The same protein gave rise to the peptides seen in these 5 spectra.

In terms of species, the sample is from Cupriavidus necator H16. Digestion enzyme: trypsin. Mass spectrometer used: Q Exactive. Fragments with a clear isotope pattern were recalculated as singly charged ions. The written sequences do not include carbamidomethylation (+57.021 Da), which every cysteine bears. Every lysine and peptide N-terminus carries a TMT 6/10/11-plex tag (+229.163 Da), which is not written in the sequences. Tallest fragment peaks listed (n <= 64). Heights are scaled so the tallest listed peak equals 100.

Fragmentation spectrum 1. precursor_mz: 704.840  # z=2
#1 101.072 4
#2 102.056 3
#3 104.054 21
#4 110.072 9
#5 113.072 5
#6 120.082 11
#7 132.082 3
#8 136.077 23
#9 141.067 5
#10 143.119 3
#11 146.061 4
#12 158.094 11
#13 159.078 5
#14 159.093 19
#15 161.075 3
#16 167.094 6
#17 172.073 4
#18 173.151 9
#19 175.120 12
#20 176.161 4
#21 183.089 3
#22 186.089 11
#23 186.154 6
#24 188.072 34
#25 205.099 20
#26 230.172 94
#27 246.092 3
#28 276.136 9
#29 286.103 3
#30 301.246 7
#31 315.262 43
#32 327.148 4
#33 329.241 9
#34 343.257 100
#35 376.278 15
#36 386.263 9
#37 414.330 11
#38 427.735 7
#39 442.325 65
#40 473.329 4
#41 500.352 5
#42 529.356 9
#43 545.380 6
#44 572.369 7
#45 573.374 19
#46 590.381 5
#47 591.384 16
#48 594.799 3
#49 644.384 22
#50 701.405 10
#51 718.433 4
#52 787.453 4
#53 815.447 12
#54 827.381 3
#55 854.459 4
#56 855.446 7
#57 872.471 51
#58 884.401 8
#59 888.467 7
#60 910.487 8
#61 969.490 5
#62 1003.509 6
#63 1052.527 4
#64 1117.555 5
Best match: IVSDGNGM[+15.9949]NAW (prob. 98%)
Peak assignments: 343.26 is b1+, 230.17 is cleaved tag, 442.33 is b2+, 872.47 is b7+, 315.26 is a1+, 644.38 is b4+, 104.05 is M immonium, 205.10 is y1+, 159.09 is W immonium, 815.45 is b6+, 158.09 is internal-NA-CO, 186.09 is internal-NA, 414.33 is a2+, 701.41 is b5+, 529.36 is b3+, 276.14 is y2+, 855.45 is b7-NH3+, 854.46 is b7-H2O+, 172.07 is internal-GN, 787.45 is a6+

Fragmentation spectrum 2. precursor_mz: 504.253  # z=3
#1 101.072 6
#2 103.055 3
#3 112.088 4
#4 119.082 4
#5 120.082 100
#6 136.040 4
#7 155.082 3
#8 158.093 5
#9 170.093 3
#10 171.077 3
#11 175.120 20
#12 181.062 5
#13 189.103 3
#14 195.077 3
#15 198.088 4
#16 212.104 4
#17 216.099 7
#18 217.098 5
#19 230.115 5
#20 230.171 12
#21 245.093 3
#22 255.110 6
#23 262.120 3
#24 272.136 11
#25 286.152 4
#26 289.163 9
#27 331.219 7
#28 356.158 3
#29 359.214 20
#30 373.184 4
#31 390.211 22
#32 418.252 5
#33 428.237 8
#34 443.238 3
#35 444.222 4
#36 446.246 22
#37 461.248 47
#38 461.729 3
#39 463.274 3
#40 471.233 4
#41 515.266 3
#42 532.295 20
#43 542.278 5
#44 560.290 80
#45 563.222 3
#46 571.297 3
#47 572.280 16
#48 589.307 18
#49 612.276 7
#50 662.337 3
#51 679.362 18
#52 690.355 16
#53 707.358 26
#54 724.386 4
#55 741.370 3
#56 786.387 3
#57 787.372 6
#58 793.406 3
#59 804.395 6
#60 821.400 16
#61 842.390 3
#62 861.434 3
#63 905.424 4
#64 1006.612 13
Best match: ESNFNTQATNR (prob. 99%)
Peak assignments: 120.08 is F immonium, 560.29 is b3+, 461.25 is y4+, 707.36 is b4+, 390.21 is y3+, 446.25 is b2+, 532.30 is a3+, 359.21 is b1+, 175.12 is y1+, 679.36 is a4+, 589.31 is y5+, 572.28 is y5-NH3+, 821.40 is b5+, 690.36 is y6+, 230.17 is cleaved tag, 272.14 is y2-NH3+, 289.16 is y2+, 428.24 is b2-H2O+, 331.22 is a1+, 216.10 is internal-NT, 101.07 is Q immonium, 787.37 is y7-NH3+, 804.40 is y7+, 230.12 is internal-TQ, 542.28 is b3-H2O+, 158.09 is y1-NH3+, 418.25 is a2+, 198.09 is internal-NT-H2O, 373.18 is y3-NH3+, 286.15 is y5-H2O++, 112.09 is R-NH3 immonium, 444.22 is y4-NH3+, 212.10 is internal-TQ-H2O, 905.42 is b6-NH3+, 571.30 is y5-H2O+, 443.24 is y4-H2O+, 262.12 is internal-NF, 786.39 is y7-H2O+, 793.41 is a5+

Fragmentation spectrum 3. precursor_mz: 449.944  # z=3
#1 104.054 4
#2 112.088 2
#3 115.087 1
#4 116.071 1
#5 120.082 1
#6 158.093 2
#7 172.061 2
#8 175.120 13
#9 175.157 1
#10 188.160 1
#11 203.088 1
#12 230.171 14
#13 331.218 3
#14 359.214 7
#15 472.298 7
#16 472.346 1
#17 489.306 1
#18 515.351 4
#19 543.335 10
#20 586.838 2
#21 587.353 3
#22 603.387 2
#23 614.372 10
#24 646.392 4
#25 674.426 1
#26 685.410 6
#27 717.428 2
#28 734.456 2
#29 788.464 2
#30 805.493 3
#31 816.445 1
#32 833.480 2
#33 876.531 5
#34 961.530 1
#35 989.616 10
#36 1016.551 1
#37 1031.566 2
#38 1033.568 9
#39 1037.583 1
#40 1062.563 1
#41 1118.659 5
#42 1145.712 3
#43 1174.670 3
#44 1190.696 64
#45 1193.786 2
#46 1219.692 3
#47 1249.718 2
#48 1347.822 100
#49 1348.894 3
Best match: ELAAAMKR (prob. 99%)
Peak assignments: 1347.82 is precursor+, 230.17 is cleaved tag, 175.12 is y1+, 543.34 is b3+, 614.37 is b4+, 989.62 is y7+, 359.21 is b1+, 472.30 is b2+, 685.41 is b5+, 876.53 is y6+, 515.35 is y2-NH3+, 646.39 is y3-NH3+, 104.05 is M immonium, 805.49 is y5+, 587.35 is b7++, 331.22 is a1+, 112.09 is R-NH3 immonium, 717.43 is y4-NH3+, 158.09 is y1-NH3+, 788.46 is y5-NH3+, 734.46 is y4+, 816.45 is b6+

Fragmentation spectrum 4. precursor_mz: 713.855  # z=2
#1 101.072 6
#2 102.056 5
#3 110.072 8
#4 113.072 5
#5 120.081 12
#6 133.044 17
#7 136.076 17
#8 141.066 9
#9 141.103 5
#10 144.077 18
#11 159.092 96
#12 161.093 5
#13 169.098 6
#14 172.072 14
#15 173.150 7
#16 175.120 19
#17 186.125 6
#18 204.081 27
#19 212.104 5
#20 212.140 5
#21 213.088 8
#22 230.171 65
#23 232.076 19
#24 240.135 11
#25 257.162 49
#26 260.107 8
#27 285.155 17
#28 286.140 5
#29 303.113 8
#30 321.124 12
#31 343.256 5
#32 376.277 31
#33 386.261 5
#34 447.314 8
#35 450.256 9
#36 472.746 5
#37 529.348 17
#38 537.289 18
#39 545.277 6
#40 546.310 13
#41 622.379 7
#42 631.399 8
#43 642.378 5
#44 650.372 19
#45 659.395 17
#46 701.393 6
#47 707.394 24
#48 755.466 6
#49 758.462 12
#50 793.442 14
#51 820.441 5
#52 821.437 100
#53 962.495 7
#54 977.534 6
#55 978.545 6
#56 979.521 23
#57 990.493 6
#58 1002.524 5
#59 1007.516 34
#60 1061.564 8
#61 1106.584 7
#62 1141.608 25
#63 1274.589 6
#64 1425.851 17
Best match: GYSLGNWVCAA (prob. 99%)
Peak assignments: 821.44 is b6+, 159.09 is W immonium, 230.17 is cleaved tag, 1007.52 is b7+, 707.39 is b5+, 979.52 is a7+, 650.37 is b4+, 537.29 is b3+, 136.08 is Y immonium, 285.16 is internal-LGN, 133.04 is C(cam) immonium, 793.44 is a6+, 321.12 is y3+, 450.26 is b2+, 303.11 is y3-H2O+, 1106.58 is b8+, 622.38 is a4+, 990.49 is b7-NH3+, 161.09 is y2+

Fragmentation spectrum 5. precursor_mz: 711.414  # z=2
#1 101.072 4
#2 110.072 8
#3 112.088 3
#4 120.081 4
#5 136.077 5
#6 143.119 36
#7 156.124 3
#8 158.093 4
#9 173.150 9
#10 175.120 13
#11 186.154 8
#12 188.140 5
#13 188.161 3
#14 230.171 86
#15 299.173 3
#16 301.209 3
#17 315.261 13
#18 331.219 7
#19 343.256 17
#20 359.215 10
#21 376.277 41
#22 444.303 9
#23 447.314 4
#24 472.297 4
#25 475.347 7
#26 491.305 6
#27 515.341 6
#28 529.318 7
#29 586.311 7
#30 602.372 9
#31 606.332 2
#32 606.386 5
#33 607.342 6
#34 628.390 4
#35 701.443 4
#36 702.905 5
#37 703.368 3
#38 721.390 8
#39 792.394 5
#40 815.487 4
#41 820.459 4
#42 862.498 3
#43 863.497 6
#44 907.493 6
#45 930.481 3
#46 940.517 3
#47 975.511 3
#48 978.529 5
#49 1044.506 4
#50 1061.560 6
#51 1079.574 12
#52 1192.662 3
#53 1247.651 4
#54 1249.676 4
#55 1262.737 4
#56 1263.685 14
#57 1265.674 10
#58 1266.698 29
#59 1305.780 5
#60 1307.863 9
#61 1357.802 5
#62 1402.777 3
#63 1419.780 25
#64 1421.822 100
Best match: ITASVNCAK (prob. 99%)
Peak assignments: 1421.82 is precursor+, 230.17 is cleaved tag, 376.28 is y1+, 343.26 is b1+, 315.26 is a1+, 1079.57 is y8+, 602.37 is b4+, 444.30 is b2+, 721.39 is y4+, 515.34 is b3+, 607.34 is y3+, 907.49 is y6+, 1061.56 is y8-H2O+, 978.53 is y7+, 702.91 is precursor-NH3++, 447.31 is y2+, 815.49 is b6+, 701.44 is b5+, 820.46 is y5+, 975.51 is b7+

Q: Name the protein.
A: Lysozyme C (LYZ, P00698, Gallus gallus).

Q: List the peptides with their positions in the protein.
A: ELAAAMKR (25-32), GYSLGNWVCAA (40-50), ESNFNTQATNR (53-63), ITASVNCAK (106-114), IVSDGNGMNAW (116-126).

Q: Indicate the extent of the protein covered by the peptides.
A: 50 of 147 amino acid residues (34%).